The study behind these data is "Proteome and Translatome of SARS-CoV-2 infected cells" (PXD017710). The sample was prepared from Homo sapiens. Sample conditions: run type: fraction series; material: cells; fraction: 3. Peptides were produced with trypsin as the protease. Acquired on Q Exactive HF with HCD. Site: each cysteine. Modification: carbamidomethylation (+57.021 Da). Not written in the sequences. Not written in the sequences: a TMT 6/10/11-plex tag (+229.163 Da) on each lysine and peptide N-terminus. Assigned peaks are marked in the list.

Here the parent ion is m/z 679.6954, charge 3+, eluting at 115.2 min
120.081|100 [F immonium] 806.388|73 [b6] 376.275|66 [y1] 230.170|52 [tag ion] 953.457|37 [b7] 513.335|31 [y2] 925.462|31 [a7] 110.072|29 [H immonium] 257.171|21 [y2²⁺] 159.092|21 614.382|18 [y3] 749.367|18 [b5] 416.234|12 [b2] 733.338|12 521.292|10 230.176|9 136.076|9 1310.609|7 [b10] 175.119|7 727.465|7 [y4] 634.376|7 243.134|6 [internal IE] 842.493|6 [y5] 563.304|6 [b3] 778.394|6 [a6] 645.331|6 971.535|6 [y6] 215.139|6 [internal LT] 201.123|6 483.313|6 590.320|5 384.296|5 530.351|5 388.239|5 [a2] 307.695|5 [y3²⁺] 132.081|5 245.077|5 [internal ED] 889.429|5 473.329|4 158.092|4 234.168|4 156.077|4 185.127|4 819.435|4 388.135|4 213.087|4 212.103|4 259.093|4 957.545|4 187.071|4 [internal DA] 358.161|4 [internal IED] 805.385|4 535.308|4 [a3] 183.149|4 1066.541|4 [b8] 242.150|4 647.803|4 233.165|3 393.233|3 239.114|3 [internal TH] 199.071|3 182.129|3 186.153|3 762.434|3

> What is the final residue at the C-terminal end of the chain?
Lysine, symbol K.

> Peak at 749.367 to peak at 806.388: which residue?
The residue matching the gap of 57.021 is glycine (G), residue mass 57.021.

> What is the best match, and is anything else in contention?
#1 GEFDAGFIEDLTHK (99%)

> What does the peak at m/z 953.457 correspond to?
m/z 953.457 is assigned as b7, that is, the first 7 residues (GEFDAGF), charge 1+.

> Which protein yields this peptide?
Centrosomal protein CCDC61 (CCDC61, Q9Y6R9), residues 44 to 57.

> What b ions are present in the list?
b2, b3, b5, b6, b7, b8 and b10.